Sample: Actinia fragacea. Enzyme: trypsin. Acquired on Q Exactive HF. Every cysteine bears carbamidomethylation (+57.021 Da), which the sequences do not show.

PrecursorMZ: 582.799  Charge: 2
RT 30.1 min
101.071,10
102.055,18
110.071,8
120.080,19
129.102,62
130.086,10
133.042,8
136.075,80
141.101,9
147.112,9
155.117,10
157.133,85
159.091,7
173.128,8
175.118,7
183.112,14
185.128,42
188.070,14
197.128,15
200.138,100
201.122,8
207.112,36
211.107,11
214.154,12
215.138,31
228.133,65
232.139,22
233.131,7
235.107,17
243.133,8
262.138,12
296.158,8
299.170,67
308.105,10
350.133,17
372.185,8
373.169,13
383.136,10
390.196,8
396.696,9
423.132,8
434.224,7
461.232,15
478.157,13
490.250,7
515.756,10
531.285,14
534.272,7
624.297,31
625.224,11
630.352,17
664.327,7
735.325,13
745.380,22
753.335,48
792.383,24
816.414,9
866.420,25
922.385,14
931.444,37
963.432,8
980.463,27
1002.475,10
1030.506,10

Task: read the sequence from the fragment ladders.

The 2+ precursor ion, m/z 582.799, has neutral mass 1163.583 Da.

y ladder, read from the C-terminal end, beginning with water plus a proton (19.018):
y1 147.112: +128.094 = K
y2 262.138: +115.026 = D
y3 390.196: +128.058 = Q
y4 461.232: +71.036 = A
y5 624.297: +163.065 = Y
y6 753.335: +129.038 = E
y7 866.420: +113.085 = L/I
y8 980.463: +114.043 = N
Between the last y ion and the whole peptide (MH+): 184.13 = a gap (could be A + L/I, in either order)

The b ladder begins at 1.007 (a proton) and is read from the N-terminus:
b2 185.128: +184.121 = a gap (could be A + L/I, in either order)
b3 299.170: +114.042 = N

These steps get as far as {184.121}NLEYAQDK, leaving the gaps open. Mass does not tell L from I, so L stands for either.

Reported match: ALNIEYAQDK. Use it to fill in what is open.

AL accounts for the 184.121 gap (calc. 184.121).
The whole peptide comes to 1163.582 Da, against 1163.583 measured.

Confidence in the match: very strong
Peak assignments:
* 147.11 = y1
* 262.14 = y2
* 390.20 = y3
* 461.23 = y4
* 624.30 = y5
* 753.34 = y6
* 866.42 = y7
* 980.46 = y8
* 185.13 = b2
* 299.17 = b3
* 129.10 = y1-18
* 130.09 = y1-17
* 372.19 = y3-18
* 373.17 = y3-17
* 735.33 = y6-18
* 963.43 = y8-17
* 157.13 = a2
* 101.07 = imm Q
* 102.06 = imm E
* 136.08 = imm Y